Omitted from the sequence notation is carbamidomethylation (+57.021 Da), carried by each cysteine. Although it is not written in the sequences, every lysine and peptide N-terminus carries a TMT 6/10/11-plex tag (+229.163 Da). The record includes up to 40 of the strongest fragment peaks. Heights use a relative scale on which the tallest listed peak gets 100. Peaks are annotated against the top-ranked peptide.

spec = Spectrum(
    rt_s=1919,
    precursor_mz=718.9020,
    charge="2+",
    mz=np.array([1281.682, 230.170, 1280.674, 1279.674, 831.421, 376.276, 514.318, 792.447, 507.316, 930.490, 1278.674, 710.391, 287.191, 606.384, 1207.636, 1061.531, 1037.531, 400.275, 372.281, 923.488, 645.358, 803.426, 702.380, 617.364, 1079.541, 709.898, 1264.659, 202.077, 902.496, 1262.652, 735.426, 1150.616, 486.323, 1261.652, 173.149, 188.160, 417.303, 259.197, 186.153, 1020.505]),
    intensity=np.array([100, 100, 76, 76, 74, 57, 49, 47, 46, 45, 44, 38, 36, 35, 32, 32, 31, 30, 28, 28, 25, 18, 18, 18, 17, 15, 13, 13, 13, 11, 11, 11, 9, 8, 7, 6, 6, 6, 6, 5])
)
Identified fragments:
| m/z | ion |
|---|---|
| 230.170 | intact tag |
| 259.197 | a_1 |
| 287.191 | b_1 |
| 372.281 | a_2 |
| 376.276 | y_1 |
| 400.275 | b_2 |
| 486.323 | a_3 |
| 507.316 | y_2 |
| 514.318 | b_3 |
| 606.384 | y_3 |
| 617.364 | a_4 |
| 645.358 | b_4 |
| 702.380 | b_5 |
| 709.898 | prec-H2O 2+ |
| 710.391 | prec-NH3 2+ |
| 735.426 | y_4 |
| 792.447 | y_5 |
| 803.426 | a_6 |
| 831.421 | b_6 |
| 902.496 | a_7 |
| 923.488 | y_6 |
| 930.490 | b_7 |
| 1020.505 | y_7-NH3 |
| 1037.531 | y_7 |
| 1061.531 | b_8 |
| 1150.616 | y_8 |
Top candidate: GLNMGEVMK - 99%
Theoretical neutral mass: 1435.7933 Da
Explained intensity: 66%
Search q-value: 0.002
Neutral mass: 1435.789 Da

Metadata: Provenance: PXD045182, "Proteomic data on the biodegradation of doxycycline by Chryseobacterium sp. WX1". Taxonomy: Chryseobacterium sp. P567. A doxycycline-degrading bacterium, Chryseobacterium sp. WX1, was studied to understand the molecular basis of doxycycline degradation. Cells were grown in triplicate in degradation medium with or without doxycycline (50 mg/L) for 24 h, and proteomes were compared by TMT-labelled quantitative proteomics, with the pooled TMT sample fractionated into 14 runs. Proteins were proteolysed with trypsin. These are HCD spectra acquired on Orbitrap Exploris 480.